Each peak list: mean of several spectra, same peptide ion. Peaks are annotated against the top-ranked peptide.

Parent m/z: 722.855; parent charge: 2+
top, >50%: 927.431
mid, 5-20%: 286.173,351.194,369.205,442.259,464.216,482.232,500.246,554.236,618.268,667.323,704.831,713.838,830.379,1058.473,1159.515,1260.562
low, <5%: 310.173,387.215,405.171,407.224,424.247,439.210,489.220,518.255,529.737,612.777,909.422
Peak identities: 310.173 y2+; 439.210 y3+; 554.236 y4+; 667.323 y5+; 830.379 y6+; 927.431 y7+; 464.216 y7++; 1058.473 y8+; 529.737 y8++; 1159.515 y9+; 1260.562 y10+; 286.173 b3+; 387.215 b4+; 518.255 b5+; 909.422 y7-H2O+; 369.205 b4-H2O+; 500.246 b5-H2O+; 713.838 precursor-H2O++; 489.220 internal PYLN[Deamidated]; 618.268 internal PYLN[Deamidated]E
Leading candidate: ALTTMPYLN[Deamidated]EYK [firm]
Intensity explained: 85% | Bond coverage: 9 of 11 | Stretches of unproven order: A1-L2, Y11-K12

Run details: Sample species: Zea mays. Fragmentation = CID.